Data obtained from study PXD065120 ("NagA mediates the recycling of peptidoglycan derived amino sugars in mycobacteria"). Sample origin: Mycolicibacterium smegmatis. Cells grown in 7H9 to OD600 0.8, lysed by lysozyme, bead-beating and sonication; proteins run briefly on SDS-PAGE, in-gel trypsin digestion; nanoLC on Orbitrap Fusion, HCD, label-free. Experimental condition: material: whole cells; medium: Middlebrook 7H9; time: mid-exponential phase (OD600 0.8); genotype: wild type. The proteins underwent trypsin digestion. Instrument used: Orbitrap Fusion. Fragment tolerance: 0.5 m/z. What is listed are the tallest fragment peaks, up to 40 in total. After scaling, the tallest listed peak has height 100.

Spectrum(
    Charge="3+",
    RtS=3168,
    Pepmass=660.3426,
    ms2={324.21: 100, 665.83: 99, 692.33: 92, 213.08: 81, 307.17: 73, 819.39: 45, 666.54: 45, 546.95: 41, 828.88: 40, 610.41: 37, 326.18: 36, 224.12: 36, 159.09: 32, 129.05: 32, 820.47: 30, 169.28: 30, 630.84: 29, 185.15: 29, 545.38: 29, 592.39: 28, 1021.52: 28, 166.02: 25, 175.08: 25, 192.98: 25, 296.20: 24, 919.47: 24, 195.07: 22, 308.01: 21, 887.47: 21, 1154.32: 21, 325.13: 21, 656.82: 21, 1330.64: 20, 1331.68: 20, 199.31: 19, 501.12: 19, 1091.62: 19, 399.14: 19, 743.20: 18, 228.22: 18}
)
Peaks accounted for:
175.08,y1 +R
692.33,y6
919.47,y8 +VK
1091.62,y10 +AT
1330.64,y13 +PAA
665.83,y13^2+
828.88,y16^2+ +PDI
324.21,b2 +WH
656.82,y13-H2O^2+
296.20,a2
159.09,imm. W
1331.68,y13 M+1
Possible sequences: {"WHPDIPAAATVKPGSEFR": "90%"}
Elemental formula: C91H135N25O25; Calculated mass: 1978.0061 Da; Protein: Formamidase (MSMEI_5190, I7GF71); Location: 25-42; Order not shown by the fragments: W1-H2, P3-I5, P6-A8, A9-T10, V11-K12, P13-F17